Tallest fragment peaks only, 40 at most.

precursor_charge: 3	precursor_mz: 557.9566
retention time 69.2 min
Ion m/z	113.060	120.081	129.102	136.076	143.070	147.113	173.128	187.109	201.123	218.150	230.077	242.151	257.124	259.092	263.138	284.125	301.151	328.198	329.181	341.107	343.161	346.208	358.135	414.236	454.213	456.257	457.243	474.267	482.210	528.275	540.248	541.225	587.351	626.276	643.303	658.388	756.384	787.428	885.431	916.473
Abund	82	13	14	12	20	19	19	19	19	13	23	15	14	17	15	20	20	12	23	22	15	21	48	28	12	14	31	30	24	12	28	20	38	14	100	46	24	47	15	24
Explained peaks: 147.113 y1, 218.150 y2, 346.208 y3, 474.267 y4, 587.351 y5, 658.388 y6, 787.428 y7, 916.473 y8, 301.151 b2, 414.236 b3, 528.275 b4, 643.303 b5, 756.384 b6, 885.431 b7, 129.102 y1-18, 201.123 y2-17, 328.198 y3-18, 329.181 y3-17, 456.257 y4-18, 457.243 y4-17, 284.125 b2-17, 626.276 b5-17, 230.077 internal ND, 242.151 internal LQ, 257.124 internal QQ, 259.092 internal EE, 343.161 internal LND
Possible peptides: {"NK[Carboxymethyl]LNDLEEALQQAK": "medium"}
Precursor neutral mass: 1670.848 Da

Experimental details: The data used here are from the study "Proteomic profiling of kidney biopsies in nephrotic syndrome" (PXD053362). This one is from Homo sapiens. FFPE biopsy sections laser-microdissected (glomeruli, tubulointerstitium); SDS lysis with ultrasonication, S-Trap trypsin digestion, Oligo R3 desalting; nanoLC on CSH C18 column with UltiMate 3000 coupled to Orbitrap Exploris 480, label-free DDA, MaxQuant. Recorded for this sample: material: laser-microdissected kidney biopsy tissue (FFPE); clinical group: idiopathic nephrotic syndrome. The digesting enzyme was trypsin. Instrument and fragmentation method: Orbitrap Exploris 480, HCD.